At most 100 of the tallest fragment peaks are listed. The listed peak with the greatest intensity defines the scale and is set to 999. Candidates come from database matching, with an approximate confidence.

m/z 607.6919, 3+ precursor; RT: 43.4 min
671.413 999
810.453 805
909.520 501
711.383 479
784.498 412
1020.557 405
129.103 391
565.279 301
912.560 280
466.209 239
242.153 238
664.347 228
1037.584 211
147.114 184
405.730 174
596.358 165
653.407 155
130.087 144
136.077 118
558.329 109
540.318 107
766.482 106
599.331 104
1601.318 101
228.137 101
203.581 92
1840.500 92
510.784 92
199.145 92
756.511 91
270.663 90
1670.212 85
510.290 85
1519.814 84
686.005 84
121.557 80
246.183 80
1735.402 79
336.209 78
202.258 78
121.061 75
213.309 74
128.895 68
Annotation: 147.11 is y1; 246.18 is y2; 596.36 is y5; 711.38 is y6; 810.45 is y7; 405.73 is y7++; 909.52 is y8; 1037.58 is y9; 558.33 is b5; 671.41 is b6; 336.21 is b6++; 784.50 is b7; 912.56 is b8; 129.10 is y1-H2O; 130.09 is y1-NH3; 1020.56 is y9-NH3; 510.29 is y9-H2O++; 510.78 is y9-NH3++; 540.32 is b5-H2O; 270.66 is b5-H2O++; 653.41 is b6-H2O; 766.48 is b7-H2O; 199.15 is internal-VV; 228.14 is internal-VQ; 242.15 is internal-LQ; 466.21 is internal-VDNH
Ranking:
#1 KVQTTLLQVVDNHVVK (near certain, 99%)
Monoisotopic mass: 1820.0520 Da
Precursor error: +1.0 ppm
Explained intensity: 79%
Neutral mass: 1820.054 Da

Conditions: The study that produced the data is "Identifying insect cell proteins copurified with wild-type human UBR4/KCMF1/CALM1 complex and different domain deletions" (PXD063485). Organism(s): Trichoplusia ni. Conditions of this sample: strain: High Five cells; material: purified recombinant human UBR4/KCMF1/CALM1 complex with copurified insect proteins; extract: HisTrap affinity and size-exclusion purification. Digested with trypsin. Instrument: Orbitrap Exploris 480, HCD.